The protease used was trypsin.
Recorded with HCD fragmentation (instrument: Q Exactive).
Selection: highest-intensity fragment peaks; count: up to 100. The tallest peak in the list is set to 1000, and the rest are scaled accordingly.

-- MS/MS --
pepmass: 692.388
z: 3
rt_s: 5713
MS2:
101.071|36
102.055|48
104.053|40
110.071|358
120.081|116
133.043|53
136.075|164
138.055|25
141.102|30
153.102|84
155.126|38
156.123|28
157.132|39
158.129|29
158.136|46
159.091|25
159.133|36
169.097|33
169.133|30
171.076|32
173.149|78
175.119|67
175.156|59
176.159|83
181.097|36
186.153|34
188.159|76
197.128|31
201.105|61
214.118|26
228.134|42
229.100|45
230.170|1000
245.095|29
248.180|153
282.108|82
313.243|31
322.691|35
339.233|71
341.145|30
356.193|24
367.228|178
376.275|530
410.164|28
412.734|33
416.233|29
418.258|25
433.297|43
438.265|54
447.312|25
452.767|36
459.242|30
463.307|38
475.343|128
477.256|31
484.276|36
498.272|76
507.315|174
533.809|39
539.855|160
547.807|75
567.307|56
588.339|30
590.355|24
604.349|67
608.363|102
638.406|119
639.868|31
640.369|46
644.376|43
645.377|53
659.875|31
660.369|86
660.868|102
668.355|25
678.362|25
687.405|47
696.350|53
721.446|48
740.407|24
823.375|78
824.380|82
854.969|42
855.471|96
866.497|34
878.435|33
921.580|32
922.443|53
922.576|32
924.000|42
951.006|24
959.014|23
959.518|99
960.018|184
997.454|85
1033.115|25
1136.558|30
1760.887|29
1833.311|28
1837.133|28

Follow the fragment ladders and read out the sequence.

Taking the precursor at m/z 692.388 with its charge of 3+, we get a neutral mass of 2074.142 Da.

y series (read from the C-terminus; start 19.018, water plus a proton):
y1 376.275: +357.257 = K(+229.16)
y2 507.315: +131.040 = M
y3 608.363: +101.048 = T
y4 721.446: +113.083 = L/I
MH+ minus the last y ion: 1353.70 = a gap, not read here

b ladder from the N-terminus, baseline proton = 1.007:
b1 367.228: +366.221 = H with the terminal +229.16
b2 438.265: +71.037 = A
b3 567.307: +129.042 = E
b4 696.350: +129.043 = E
b6 997.454: +301.104 = possibly D + W (order not shown)

From b 997.454, y 721.446 and the neutral mass: 357.26 = K(+229.16)

Putting the steps together: [TMT6plex]-HAEE[301.104]K[TMT6plex]LTMK[TMT6plex]. This is not a full sequence. Each L may be isoleucine.

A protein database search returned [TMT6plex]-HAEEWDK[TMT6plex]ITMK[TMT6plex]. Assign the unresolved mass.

301.104 Da is WD, whose residues add up to 301.106.
The peptide's calculated mass is 2074.149 Da.

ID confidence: almost certain
Peak annotations:
y1: 376.275
y2: 507.315
y3: 608.363
y4: 721.446
y5++: 539.855
y10++: 854.969
b1: 367.228
b2: 438.265
b3: 567.307
b4: 696.350
b6: 997.454
y3-H2O: 590.355
a1: 339.233
a4: 668.355
imm E: 102.055
imm M: 104.053
imm H: 110.071
imm W: 159.091
whole tag: 230.170